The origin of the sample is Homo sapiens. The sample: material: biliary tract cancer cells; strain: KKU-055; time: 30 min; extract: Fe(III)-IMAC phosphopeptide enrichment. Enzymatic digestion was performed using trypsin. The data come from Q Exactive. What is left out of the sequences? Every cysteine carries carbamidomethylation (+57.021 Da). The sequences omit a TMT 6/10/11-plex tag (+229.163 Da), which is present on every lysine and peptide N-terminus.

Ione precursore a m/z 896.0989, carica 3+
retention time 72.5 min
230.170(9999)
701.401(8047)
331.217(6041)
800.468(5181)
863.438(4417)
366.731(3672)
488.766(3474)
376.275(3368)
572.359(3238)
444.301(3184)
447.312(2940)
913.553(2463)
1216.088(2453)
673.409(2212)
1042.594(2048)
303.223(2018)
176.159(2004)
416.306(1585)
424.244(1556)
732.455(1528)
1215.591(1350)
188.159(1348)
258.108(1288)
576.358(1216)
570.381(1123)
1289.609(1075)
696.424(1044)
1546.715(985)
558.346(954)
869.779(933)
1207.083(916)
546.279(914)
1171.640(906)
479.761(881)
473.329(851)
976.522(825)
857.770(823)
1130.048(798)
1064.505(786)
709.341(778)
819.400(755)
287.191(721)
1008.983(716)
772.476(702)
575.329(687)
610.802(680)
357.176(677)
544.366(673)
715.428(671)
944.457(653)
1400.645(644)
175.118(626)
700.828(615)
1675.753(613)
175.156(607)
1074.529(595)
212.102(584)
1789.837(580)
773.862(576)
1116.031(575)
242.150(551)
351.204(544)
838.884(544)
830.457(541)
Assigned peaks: 376.28 (y1 +K), 447.31 (y2 +A), 576.36 (y3 +E), 732.46 (y4 +R), 366.73 (y4++), 424.24 (y5++ +D), 976.52 (y6 +E), 488.77 (y6++), 546.28 (y7++ +D), 610.80 (y8++ +E), 331.22 (b1 +T), 444.30 (b2 +I), 572.36 (b3 +Q), 701.40 (b4 +E), 800.47 (b5 +V), 913.55 (b6 +L), 1042.59 (b7 +E), 1171.64 (b8 +E), 558.35 (y3-H2O), 715.43 (y4-NH3), 830.46 (y5-NH3), 479.76 (y6-H2O++), 1074.53 (y7-NH3), 1289.61 (y9-H3PO4), 709.34 (y10-H3PO4++), 1546.72 (y11-H3PO4), 773.86 (y11-H3PO4++), 1675.75 (y12-H3PO4), 944.46 (y14-H3PO4++), 1008.98 (y15-H3PO4++), 303.22 (a1), 416.31 (a2), 544.37 (a3), 673.41 (a4), 772.48 (a5), 863.44 (prec-H3PO4+++), 242.15 (internal IQ), 258.11 (internal QE), 357.18 (internal QEV), 230.17 (cleaved tag)
Best match: TIQEVLEEQS(ph)EDEDREAK
Posterior probability: 0.99
Runners-up: nothing close
Mods: phosphorylation on S10
Molecular formula: C103[13C]8H183N26[15N]2O46P
Share of listed intensity explained: 79%
Cleavages seen: 16 of 17
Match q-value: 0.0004
Protein match: DNA ligase 1 (LIG1, P18858)
Position in protein: 132-149
Protein's organism: Homo sapiens
Precursor neutral mass: 2685.275 Da
Order not shown by the fragments: Q9-S10